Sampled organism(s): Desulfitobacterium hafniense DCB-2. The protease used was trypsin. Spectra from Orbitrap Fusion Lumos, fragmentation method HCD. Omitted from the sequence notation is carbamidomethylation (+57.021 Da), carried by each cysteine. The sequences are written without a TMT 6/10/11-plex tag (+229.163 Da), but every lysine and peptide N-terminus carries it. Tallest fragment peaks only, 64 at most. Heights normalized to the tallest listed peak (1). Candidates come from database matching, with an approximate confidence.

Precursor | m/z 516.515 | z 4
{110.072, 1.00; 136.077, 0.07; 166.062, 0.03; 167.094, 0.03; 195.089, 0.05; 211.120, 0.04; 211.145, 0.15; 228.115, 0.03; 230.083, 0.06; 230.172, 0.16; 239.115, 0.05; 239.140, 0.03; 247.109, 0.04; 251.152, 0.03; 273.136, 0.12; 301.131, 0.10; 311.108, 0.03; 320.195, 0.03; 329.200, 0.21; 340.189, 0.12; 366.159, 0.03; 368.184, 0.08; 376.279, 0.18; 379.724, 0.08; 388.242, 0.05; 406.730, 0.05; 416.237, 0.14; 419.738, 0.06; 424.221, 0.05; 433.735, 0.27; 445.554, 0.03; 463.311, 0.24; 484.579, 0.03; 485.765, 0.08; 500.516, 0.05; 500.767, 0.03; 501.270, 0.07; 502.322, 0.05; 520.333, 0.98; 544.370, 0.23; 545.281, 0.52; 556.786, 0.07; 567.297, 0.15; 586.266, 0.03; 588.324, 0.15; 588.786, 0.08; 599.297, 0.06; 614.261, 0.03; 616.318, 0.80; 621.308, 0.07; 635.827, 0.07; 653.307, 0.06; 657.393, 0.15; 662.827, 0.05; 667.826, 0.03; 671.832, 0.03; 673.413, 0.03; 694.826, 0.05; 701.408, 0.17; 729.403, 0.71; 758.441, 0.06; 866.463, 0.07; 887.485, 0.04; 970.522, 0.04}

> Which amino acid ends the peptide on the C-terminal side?
Lysine, K.

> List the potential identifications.
GEEALHYM(ox)ETHGSK
Posterior probability: 0.99

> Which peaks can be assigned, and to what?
{"imm(H)": 110.072, "imm(Y)": 136.077, "internal HG-CO": 167.094, "internal HG": 195.089, "internal TH-CO": 211.120, "cleaved tag": 230.172, "internal TH": 239.115, "internal LH": 251.152, "internal HY-CO": 273.136, "internal HY": 301.131, "internal YM(ox)": 311.108, "y4-H2O^2+": 320.195, "y4^2+": 329.200, "y1": 376.279, "y5^2+": 379.724, "a2": 388.242, "b2": 416.237, "b6^2+": 433.735, "y9^3+": 445.554, "y2": 463.311, "p-CH4SO^4+": 500.516, "p-CH4SO^4+ isotope": 500.767, "y3-H2O": 502.322, "y3": 520.333, "b3": 545.281, "y8-CH4SO^2+": 567.297, "a4": 588.324, "b8^2+": 588.786, "y8^2+": 599.297, "b4": 616.318, "y9-CH4SO^2+": 635.827, "b9^2+": 653.307, "y4": 657.393, "y9^2+": 667.826, "b10-H2O^2+": 694.826, "a5": 701.408, "b5": 729.403, "y5": 758.441, "b6": 866.463, "y6": 887.485, "y7-CH4SO": 970.522}

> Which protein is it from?
CoA-substrate-specific enzyme activase (Dhaf_2933, B8FYN3), residues 842 to 855.

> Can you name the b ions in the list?
b2, b3, b4, b5, b6, b8 and b9.

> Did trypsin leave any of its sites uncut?
No, none.

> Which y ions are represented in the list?
y1, y2, y3, y4, y5, y6, y8 and y9.